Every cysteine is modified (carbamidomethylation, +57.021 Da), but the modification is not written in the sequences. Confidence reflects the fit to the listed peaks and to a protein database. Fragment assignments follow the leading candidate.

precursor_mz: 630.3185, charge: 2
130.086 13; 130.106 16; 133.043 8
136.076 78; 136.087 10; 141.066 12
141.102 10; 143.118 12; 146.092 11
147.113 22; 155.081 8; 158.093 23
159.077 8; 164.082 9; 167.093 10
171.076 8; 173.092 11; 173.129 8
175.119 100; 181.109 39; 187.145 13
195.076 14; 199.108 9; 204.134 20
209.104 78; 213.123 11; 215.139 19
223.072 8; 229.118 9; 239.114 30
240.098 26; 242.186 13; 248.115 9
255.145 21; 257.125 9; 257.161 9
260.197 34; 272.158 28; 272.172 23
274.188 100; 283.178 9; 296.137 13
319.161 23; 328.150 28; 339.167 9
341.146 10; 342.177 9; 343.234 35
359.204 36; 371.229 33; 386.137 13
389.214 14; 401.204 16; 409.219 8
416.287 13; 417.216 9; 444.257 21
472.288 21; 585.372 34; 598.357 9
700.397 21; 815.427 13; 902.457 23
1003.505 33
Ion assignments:
- 158.09: y1-NH3
- 175.12: y1
- 239.11: b2-H2O
- 240.10: b2-NH3
- 255.15: y2-NH3
- 257.13: b2
- 272.17: y2
- 341.15: b3-NH3
- 342.18: y3-NH3
- 359.20: y3
- 472.29: y4
- 585.37: y5
- 700.40: y6
- 815.43: y7
- 902.46: y8
- 1003.51: y9
Likeliest peptide: QQTSDDLLSPR
Confidence: 0.99
Monoisotopic mass: 1258.6153 Da | Species: Equus caballus

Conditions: The sample material stems from Equus caballus. Synovial fluid treated with hyaluronidase, low-abundance proteins enriched with ProteoMiner beads, on-bead trypsin digestion with RapiGest; nano-LC C18 2 h gradient, Q Exactive HF positive DDA top12 HCD; Progenesis QI label-free quantification. Recorded for this sample: material: synovial fluid; health: osteoarthritis; extract: ProteoMiner low-abundance protein enrichment, on-bead tryptic digest. Digestion: trypsin.